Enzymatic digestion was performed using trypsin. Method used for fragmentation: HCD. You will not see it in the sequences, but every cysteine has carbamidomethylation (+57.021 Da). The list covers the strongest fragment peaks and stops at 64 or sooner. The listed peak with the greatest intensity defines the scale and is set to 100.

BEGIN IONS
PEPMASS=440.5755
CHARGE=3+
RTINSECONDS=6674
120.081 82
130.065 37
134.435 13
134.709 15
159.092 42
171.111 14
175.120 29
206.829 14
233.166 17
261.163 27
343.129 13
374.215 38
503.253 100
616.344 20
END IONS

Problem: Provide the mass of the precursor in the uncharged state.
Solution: (m/z − 1.00728) × 3 = 1318.705 Da.

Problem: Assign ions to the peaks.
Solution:
y1	175.120
y3	374.215
y4	503.253
y5	616.344
b2	261.163
a2	233.166
F immonium	120.081
W immonium	159.092

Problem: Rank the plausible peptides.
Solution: FLLGSWLEQAR
Posterior probability: 0.99

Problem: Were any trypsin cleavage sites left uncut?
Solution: There are none.

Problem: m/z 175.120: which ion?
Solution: That peak, m/z 175.120, is y1: the last residue (R), charge 1+.

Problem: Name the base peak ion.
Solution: The ion observed at m/z 503.253 is y4. It represents the last 4 residues (EQAR), charge 1+.

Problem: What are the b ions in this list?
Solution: b2.